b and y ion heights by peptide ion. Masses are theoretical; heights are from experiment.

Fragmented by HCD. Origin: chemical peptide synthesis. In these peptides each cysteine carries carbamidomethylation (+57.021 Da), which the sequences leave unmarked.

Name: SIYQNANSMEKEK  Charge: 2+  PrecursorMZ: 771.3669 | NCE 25
147.11 [7] (y1)
201.12 [13] (b2)
276.16 [4] (y2)
364.19 [10] (b3)
404.25 [10] (y3)
492.25 [7] (b4)
533.29 [2] (y4)
589.78 [18] (y10 2+)
606.29 [3] (b5)
664.33 [2] (y5)
671.31 [100] (y11 2+)
677.33 [4] (b6)
751.37 [8] (y6)
865.41 [13] (y7)
936.45 [16] (y8)
1050.49 [33] (y9)
1138.48 [3] (b10)
1178.55 [17] (y10)
1341.61 [11] (y11)
1395.62 [7] (b12)

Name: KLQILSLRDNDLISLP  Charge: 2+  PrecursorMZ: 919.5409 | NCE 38
116.07 [67] (y1)
229.15 [20] (y2)
242.19 [12] (b2)
370.24 [18] (b3)
483.33 [12] (b4)
596.41 [10] (b5)
648.87 [100] (b11 2+)
705.41 [26] (b12 2+)
761.95 [6] (b13 2+)
805.47 [7] (b14 2+)
1242.67 [9] (y11)
1296.73 [26] (b11)
1409.81 [7] (b12)

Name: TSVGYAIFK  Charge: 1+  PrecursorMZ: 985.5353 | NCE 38
147.11 [41] (y1)
189.09 [31] (b2)
288.16 [6] (b3)
294.18 [100] (y2)
345.18 [30] (b4)
407.27 [26] (y3)
478.30 [24] (y4)
508.24 [8] (b5)
579.28 [12] (b6)
641.37 [6] (y5)
692.36 [3] (b7)
698.39 [6] (y6)

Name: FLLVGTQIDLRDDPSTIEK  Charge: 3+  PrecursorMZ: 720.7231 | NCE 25
147.11 [2] (y1)
261.16 [59] (b2)
276.16 [2] (y2)
374.24 [33] (b3)
473.31 [6] (b4)
587.31 [9] (y10 2+)
644.82 [2] (y11 2+)
674.37 [13] (y6)
701.36 [4] (y12 2+)
765.39 [4] (y13 2+)
815.92 [11] (y14 2+)
835.94 [4] (b15 2+)
844.43 [100] (y15 2+)
893.96 [75] (y16 2+)
950.50 [88] (y17 2+)
1007.05 [7] (y18 2+)

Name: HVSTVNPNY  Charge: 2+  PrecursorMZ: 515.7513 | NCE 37
182.08 [14] (y1)
237.13 [100] (b2)
262.64 [2] (b5 2+)
296.12 [14] (y2)
319.67 [2] (b6 2+)
324.17 [13] (b3)
368.19 [3] (b7 2+)
393.18 [22] (y3)
425.21 [37] (b4)
524.28 [32] (b5)
638.33 [61] (b6)
707.34 [1] (y6)
735.38 [1] (b7)
849.42 [1] (b8)

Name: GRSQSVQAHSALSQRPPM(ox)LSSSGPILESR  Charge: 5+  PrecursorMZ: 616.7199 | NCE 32
175.12 [21] (y1)
252.64 [5] (y4 2+)
262.15 [33] (y2)
357.71 [34] (y6 2+)
386.22 [4] (y7 2+)
391.19 [52] (y3)
407.71 [4] (b8 2+)
408.21 [2] (b12 3+)
476.24 [15] (b9 2+)
504.28 [100] (y4)
519.76 [19] (b10 2+)
531.95 [10] (b15 3+)
555.28 [23] (b11 2+)
611.82 [14] (b12 2+)
615.32 [3] (b6)
645.66 [26] (b18 3+)
683.35 [21] (b19 3+)
712.36 [21] (b20 3+)
714.41 [14] (y6)
719.36 [4] (b14 2+)
741.37 [9] (b21 3+)
743.38 [8] (b7)
770.39 [7] (b22 3+)
789.39 [32] (b23 3+)
797.41 [14] (b15 2+)
814.42 [10] (b8)
859.44 [5] (b25 3+)
1024.53 [3] (b19 2+)
1183.59 [3] (b23 2+)